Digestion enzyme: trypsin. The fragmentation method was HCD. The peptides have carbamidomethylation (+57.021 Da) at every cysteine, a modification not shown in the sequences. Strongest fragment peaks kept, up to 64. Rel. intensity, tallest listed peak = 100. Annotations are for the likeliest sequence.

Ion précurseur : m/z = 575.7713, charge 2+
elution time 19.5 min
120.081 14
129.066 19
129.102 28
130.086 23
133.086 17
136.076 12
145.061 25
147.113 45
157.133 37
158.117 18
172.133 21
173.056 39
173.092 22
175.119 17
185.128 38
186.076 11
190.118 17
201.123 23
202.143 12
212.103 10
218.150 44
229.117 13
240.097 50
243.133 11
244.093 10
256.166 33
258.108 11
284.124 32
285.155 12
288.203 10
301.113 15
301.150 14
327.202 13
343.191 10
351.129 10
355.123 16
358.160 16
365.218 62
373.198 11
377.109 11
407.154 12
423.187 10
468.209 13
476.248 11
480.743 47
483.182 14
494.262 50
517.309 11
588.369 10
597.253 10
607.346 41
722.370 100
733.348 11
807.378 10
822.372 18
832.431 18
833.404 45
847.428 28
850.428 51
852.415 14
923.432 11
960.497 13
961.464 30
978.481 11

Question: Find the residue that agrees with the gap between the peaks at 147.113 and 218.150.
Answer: The two peaks differ by 71.037; this matches alanine (A), residue mass 71.037.

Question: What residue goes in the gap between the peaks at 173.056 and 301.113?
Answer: Difference 128.057, in line with glutamine (Q) (residue mass 128.059).

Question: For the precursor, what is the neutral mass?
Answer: In daltons, 1149.528, from (m/z − 1.00728) × 2.

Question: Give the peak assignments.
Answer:
* 120.081 = immonium F
* 129.102 = y1-H2O
* 130.086 = y1-NH3
* 145.061 = a1
* 147.113 = y1
* 173.056 = b1
* 201.123 = y2-NH3
* 218.150 = y2
* 229.117 = internal DL
* 243.133 = internal LE
* 244.093 = internal QD
* 301.113 = b2
* 358.160 = internal DLE
* 365.218 = y3
* 476.248 = y4-H2O
* 480.743 = y8-H2O++
* 494.262 = y4
* 607.346 = y5
* 722.370 = y6
* 833.404 = y7-NH3
* 850.428 = y7
* 961.464 = y8-NH3
* 978.481 = y8

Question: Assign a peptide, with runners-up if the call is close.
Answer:
- (carb)-EQQDLEFAK (99%)

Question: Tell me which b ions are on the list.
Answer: b1 and b2.

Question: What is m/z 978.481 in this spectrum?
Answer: At m/z 978.481: y8, corresponding to the last 8 residues (QQDLEFAK), charge 1+.

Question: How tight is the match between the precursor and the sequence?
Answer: m/z (calc) = 575.7724; error = -1.9 ppm.